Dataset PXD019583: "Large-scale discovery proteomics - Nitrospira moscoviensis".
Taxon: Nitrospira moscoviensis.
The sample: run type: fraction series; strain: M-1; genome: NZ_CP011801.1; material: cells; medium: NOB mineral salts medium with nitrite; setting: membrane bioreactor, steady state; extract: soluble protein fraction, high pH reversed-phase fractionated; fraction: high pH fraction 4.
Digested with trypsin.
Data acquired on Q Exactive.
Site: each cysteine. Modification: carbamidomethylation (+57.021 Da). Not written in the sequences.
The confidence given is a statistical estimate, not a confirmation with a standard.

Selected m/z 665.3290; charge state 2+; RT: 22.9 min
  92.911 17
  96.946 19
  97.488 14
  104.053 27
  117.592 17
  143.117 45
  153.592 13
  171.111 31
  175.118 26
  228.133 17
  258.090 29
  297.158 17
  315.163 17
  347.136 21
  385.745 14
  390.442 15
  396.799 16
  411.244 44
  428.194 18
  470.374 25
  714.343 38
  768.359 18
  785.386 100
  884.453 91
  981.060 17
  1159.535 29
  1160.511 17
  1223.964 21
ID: VAGSMVATSDVHR
Probability correct: 99%
Also possible: none close
PTMs: none | Formula: C54H92N18O19S | Theoretical neutral mass: 1328.6507 Da | Mass error: -5.4 ppm | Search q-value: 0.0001 | Protein match: Putative 2,3-bisphosphoglycerate-independent phosphoglycerate mutase (apgM, A0A0K2GIS0) | Position in protein: 248-260
Identified fragments: 104.05 is immonium M, 143.12 is a2+, 171.11 is b2+, 175.12 is y1+, 228.13 is b3+, 297.16 is b4-H2O+, 315.16 is b4+, 347.14 is internal-AGSM, 411.24 is y3+, 428.19 is b5-H2O+, 714.34 is y6+, 768.36 is y7-NH3+, 785.39 is y7+, 884.45 is y8+, 1159.54 is y11+